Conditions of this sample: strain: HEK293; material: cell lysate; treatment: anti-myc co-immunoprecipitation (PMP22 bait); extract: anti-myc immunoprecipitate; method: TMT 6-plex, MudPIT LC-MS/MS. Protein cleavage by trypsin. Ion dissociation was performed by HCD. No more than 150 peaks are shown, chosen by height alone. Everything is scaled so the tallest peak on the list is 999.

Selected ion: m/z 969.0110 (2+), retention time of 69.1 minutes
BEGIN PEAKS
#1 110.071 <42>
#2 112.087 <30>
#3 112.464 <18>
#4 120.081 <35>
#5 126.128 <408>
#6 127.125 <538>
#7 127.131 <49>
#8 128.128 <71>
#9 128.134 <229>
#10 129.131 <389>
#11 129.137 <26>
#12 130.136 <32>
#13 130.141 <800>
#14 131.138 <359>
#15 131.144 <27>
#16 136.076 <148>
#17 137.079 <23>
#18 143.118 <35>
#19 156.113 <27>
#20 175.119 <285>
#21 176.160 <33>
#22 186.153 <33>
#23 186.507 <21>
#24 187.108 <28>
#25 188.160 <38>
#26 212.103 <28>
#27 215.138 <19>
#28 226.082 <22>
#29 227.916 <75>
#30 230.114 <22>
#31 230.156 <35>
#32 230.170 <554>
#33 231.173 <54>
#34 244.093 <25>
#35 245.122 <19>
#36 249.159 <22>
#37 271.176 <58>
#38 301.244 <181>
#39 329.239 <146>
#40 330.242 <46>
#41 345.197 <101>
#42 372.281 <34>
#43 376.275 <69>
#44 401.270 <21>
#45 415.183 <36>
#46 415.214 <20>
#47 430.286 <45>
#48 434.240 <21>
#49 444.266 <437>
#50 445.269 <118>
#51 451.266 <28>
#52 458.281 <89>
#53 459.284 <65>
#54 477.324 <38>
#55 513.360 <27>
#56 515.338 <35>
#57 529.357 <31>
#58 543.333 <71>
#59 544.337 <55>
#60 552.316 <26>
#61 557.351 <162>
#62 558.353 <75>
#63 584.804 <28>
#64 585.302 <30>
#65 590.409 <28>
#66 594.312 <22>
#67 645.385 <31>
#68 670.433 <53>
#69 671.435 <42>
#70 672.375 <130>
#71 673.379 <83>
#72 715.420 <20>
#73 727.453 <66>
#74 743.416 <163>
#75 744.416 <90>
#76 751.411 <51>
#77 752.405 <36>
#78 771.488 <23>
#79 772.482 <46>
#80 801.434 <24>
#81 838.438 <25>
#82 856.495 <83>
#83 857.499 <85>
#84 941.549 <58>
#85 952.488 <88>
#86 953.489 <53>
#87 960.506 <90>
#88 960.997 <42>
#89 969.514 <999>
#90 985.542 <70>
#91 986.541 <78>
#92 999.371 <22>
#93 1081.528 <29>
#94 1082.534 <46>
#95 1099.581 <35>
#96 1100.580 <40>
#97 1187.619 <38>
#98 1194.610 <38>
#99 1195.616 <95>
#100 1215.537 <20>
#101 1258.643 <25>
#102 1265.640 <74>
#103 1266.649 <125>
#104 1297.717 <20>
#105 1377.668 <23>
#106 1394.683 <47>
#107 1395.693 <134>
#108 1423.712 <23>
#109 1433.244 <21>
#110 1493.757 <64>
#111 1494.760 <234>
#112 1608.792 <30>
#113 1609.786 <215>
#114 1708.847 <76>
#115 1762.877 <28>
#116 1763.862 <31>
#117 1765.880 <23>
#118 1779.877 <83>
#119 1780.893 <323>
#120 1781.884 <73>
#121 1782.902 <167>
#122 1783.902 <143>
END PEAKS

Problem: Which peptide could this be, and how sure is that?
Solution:
  [+229.1629]-VDVEALENSAGATYIR (confidence 0.99)

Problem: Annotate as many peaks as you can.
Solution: 112.087 is imm R-NH3, 126.128 is reporter ion, 127.125 is reporter ion, 127.131 is reporter ion, 128.128 is reporter ion, 128.134 is reporter ion, 129.131 is reporter ion, 129.137 is reporter ion, 130.136 is reporter ion, 130.141 is reporter ion, 131.138 is reporter ion, 131.144 is reporter ion, 136.076 is imm Y, 137.079 is imm Y isotope, 175.119 is y1, 212.103 is GAT-H2O internal, 230.114 is GAT internal, 230.170 is tag ion, 231.173 is tag ion isotope, 271.176 is y2-NH3, 301.244 is a1, 329.239 is b1, 330.242 is b1 isotope, 415.183 is DVEA internal, 434.240 is y3-NH3, 444.266 is b2, 445.269 is b2 isotope, 451.266 is y3, 515.338 is a3, 543.333 is b3, 552.316 is y4, 672.375 is b4, 673.379 is b4 isotope, 715.420 is a5, 743.416 is b5, 744.416 is b5 isotope, 751.411 is y7, 838.438 is y8, 856.495 is b6, 857.499 is b6 isotope, 952.488 is y9, 953.489 is y9 isotope, 960.506 is precursor-NH3^2+, 985.542 is b7, 986.541 is b7 isotope, 1081.528 is y10, 1099.581 is b8, 1100.580 is b8 isotope, 1194.610 is y11, 1265.640 is y12, 1377.668 is y13-NH3, 1394.683 is y13, 1493.757 is y14, 1608.792 is y15

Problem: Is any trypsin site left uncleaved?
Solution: It has none.

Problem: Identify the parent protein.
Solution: Signal recognition particle subunit SRP72 (SRP72, O76094), residues 516 to 531.